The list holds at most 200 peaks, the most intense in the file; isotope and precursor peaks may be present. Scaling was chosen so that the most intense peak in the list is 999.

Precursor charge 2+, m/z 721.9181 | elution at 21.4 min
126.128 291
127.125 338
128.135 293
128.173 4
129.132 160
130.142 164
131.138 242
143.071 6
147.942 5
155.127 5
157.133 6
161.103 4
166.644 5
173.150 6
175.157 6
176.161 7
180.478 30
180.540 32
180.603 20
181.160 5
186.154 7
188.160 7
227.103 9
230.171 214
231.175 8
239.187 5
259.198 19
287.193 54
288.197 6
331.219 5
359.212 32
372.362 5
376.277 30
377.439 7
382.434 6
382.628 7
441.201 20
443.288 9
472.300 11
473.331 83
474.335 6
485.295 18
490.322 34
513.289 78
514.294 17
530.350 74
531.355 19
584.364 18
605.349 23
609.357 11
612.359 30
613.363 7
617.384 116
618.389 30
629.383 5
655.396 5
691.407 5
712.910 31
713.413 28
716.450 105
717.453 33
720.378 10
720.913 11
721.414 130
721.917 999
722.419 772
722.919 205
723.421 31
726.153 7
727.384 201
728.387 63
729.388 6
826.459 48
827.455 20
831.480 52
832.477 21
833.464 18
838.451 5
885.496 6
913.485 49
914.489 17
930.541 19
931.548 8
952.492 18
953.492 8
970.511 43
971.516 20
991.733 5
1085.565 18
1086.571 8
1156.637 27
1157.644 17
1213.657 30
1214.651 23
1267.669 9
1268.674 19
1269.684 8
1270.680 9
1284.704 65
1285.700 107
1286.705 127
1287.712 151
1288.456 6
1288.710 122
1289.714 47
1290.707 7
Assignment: (tmt)-GPEVDVSGPK(tmt)
Certainty: 99%
Monoisotopic mass: 1441.8182 Da | Precursor error: +2.4 ppm | Bond coverage: 8 of 9 | Protein match: Neuroblast differentiation-associated protein AHNAK (AHNAK, Q09666) | Observed mass: 1441.822 Da
Explained peaks: 721.917 (parent(2+)); 722.419 (parent(2+)+i); 127.125 (reporter); 128.135 (reporter); 126.128 (reporter); 131.138 (reporter); 230.171 (whole tag); 722.919 (parent(2+)+2i); 727.384 (b5); 130.142 (reporter); 129.132 (reporter); 617.384 (y4); 716.450 (y5); 473.331 (y2); 513.289 (b3); 530.350 (y3); 728.387 (b5+i); 287.193 (b1); 831.480 (y6); 913.485 (b7); 826.459 (b6); 970.511 (b8); 717.453 (y5+i); 712.910 (parent-H2O(2+)); 723.421 (parent(2+)+3i); 618.389 (y4+i); 612.359 (b4); 376.277 (y1); 713.413 (parent-H2O(2+)+i); 1156.637 (y9); 832.477 (y6+i); 971.516 (b8+i); 827.455 (b6+i); 441.201 (int(PEVD)); 930.541 (y7); 259.198 (a1); 531.355 (y3+i); 485.295 (a3); 952.492 (b8-H2O); 584.364 (a4); 914.489 (b7+i); 514.294 (b3+i); 1157.644 (y9+i); 227.103 (int(PE)); 931.548 (y7+i); 953.492 (b8-H2O+i); 231.175 (whole tag+i); 613.363 (b4+i); 474.335 (y2+i); 885.496 (a7); 729.388 (b5+2i); 288.197 (b1+i)

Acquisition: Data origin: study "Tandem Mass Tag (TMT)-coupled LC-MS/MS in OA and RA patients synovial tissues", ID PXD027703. The material is from Homo sapiens. Recorded for this sample: run type: fraction series; material: synovial tissue; mixed groups: rheumatoid arthritis pools and osteoarthritis pools; extract: high pH reversed-phase peptide fraction. Proteins were subjected to digestion with trypsin. Mass spectrometer: Q Exactive. Fragmentation method: HCD.